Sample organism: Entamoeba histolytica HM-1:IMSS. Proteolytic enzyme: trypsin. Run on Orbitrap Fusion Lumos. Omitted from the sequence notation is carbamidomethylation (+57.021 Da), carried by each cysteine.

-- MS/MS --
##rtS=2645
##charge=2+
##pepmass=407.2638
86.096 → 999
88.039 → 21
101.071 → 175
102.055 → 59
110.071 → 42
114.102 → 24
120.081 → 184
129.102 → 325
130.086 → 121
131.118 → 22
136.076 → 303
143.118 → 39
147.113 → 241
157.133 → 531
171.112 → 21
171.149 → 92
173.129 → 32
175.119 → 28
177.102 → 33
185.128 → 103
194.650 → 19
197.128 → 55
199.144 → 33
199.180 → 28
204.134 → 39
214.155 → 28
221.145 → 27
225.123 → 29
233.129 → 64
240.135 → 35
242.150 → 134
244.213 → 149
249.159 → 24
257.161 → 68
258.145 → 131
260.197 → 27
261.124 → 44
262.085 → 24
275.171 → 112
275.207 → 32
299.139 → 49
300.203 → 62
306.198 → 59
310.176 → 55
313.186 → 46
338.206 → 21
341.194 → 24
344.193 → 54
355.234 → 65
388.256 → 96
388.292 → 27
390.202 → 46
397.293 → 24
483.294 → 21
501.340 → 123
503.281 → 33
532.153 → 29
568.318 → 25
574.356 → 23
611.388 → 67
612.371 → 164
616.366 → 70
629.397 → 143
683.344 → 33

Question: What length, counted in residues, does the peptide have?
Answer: It contains 7 residues.

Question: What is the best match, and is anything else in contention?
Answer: ALQLIQK
Certainty: high
Alternatives: none found

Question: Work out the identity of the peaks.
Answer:
y1	147.11
y2	275.17
y3	388.26
y4	501.34
y5	629.40
b2	185.13
b3	313.19
y1-H2O	129.10
y1-NH3	130.09
y2-H2O	257.16
y2-NH3	258.15
y5-NH3	612.37
a2	157.13
int. LQ-CO	214.16
int. LQ	242.15
int. LQL	355.23
int. QLIQ	483.29
Imm-L/I	86.10
Imm-Q	101.07

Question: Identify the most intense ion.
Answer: The peak at m/z 86.096 is assigned to Imm-L/I, which represents the immonium ion of leucine or isoleucine.

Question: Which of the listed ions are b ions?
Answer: b2 and b3.

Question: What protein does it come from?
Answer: Chromosome partition protein, putative (EHI_155530, C4LWA4), residues 149 to 155.